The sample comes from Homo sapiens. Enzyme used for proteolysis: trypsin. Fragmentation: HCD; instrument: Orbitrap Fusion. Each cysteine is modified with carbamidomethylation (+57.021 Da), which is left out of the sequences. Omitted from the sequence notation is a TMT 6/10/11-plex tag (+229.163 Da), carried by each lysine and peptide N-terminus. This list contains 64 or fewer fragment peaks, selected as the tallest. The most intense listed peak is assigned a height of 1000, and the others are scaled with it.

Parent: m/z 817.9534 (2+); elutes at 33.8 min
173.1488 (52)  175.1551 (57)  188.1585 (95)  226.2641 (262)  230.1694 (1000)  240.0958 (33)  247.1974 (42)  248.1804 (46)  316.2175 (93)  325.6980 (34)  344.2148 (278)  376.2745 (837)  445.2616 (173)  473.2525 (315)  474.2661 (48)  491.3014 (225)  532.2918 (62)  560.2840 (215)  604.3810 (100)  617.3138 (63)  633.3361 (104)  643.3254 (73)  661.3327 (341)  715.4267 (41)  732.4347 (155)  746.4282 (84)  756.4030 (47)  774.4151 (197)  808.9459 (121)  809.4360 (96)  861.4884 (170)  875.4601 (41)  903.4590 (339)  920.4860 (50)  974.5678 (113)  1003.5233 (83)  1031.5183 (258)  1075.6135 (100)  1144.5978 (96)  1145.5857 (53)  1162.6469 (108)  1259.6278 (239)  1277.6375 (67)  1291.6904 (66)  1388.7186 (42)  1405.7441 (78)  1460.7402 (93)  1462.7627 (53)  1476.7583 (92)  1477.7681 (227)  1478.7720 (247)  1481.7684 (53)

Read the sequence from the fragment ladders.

The uncharged mass of the precursor at m/z 817.9534 (2+) is 1633.892 Da.

y series, reading in from the C-terminus, initial value water plus a proton (19.018):
y1 376.2745: +357.2567 = K(+229.16)
y2 491.3014: +115.0269 = D
y3 604.3810: +113.0796 = L/I
y4 732.4347: +128.0537 = Q
y5 861.4884: +129.0537 = E
y6 974.5678: +113.0794 = L/I
y7 1075.6135: +101.0457 = T
y8 1162.6469: +87.0334 = S
y9 1291.6904: +129.0435 = E
From the end of the y ladder to the whole peptide (MH+): 343.21 = N with the terminal +229.16

b series, N-terminal end first, starting from the mass of a proton (1.007):
b1 344.2148: +343.2075 = N with the terminal +229.16
b2 473.2525: +129.0377 = E
b3 560.2840: +87.0315 = S
b4 661.3327: +101.0487 = T
b5 774.4151: +113.0824 = L/I
b6 903.4590: +129.0439 = E
b7 1031.5183: +128.0593 = Q
b8 1144.5978: +113.0795 = L/I
b9 1259.6278: +115.0300 = D
From the last b ion up to MH+ less water: 357.26 = K(+229.16)

It matches NESTIEQIDK, which is 1633.893 Da by calculation. Caveat: nothing in these steps tells L from I.

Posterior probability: 0.99
Fragment assignments:
- 376.2745: y1
- 491.3014: y2
- 604.3810: y3
- 732.4347: y4
- 861.4884: y5
- 974.5678: y6
- 1075.6135: y7
- 1162.6469: y8
- 1291.6904: y9
- 344.2148: b1
- 473.2525: b2
- 560.2840: b3
- 661.3327: b4
- 774.4151: b5
- 903.4590: b6
- 1031.5183: b7
- 1144.5978: b8
- 1259.6278: b9
- 643.3254: b4-H2O
- 756.4030: b5-H2O
- 316.2175: a1
- 445.2616: a2
- 532.2918: a3
- 633.3361: a4
- 875.4601: a6
- 1003.5233: a7
- 808.9459: p-H2O^2
- 809.4360: p-NH3^2
- 230.1694: tag ion